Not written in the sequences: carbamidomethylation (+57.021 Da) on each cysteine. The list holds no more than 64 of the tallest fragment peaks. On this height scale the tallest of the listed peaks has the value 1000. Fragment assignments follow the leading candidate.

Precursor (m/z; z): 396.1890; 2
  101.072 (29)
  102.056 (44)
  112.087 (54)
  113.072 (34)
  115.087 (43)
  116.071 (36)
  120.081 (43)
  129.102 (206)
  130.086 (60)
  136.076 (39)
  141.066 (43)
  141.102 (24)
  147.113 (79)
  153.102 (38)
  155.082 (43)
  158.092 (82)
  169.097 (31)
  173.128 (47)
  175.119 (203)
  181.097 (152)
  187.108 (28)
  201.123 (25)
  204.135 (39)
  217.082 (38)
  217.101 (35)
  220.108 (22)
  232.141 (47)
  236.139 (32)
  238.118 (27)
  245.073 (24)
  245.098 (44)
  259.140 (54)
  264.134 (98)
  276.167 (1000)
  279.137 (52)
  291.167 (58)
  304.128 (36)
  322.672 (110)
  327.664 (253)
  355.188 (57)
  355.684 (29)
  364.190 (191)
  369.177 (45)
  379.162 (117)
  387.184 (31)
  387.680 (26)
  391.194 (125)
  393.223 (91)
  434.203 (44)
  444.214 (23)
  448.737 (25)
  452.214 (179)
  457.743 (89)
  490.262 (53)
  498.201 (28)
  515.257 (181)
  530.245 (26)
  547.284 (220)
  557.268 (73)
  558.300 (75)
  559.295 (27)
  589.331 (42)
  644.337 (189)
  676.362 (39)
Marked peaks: 175.119 -> y1 +R | 276.167 -> y2 +T | 391.194 -> y3 +D | 490.262 -> y4 +V | 547.284 -> y5 +G | 644.337 -> y6 +P | 322.672 -> y6^2+ | 245.098 -> b2 +M(+15.99)P | 158.092 -> y1-NH3 | 259.140 -> y2-NH3 | 181.097 -> b2-CH4SO | 238.118 -> b3-CH4SO | 452.214 -> b5-CH4SO | 498.201 -> b5-H2O | 217.101 -> a2 | 364.190 -> precursor-CH4SO^2+ | 387.184 -> precursor-H2O^2+ | 387.680 -> precursor-NH3^2+ | 155.082 -> PG internal | 217.082 -> DT internal | 369.177 -> PGVD internal | 112.087 -> imm R-NH3
Hits:
1. M(+15.99)PGVDTR: 0.99
PTMs: oxidation on M1
Theoretical neutral mass: 790.3643 Da
Precursor error: -1.1 ppm
Share of listed intensity explained: 54%
Bonds covered: 6 of 6
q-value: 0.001
From protein: Antifreeze protein (D9Q98_007846, A0A9D4THN4)
Position in protein: 94-100
Termini: one end was not made by the enzyme
Order taken from the database: none

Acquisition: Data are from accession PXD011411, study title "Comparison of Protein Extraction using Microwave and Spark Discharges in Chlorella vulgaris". Sample source (organism): Chlorella vulgaris. Recorded for this sample: material: whole cells; treatment: spark discharge; extract: pellet; time: directly processed. The enzyme used for digestion was trypsin. Acquired on Q Exactive with HCD.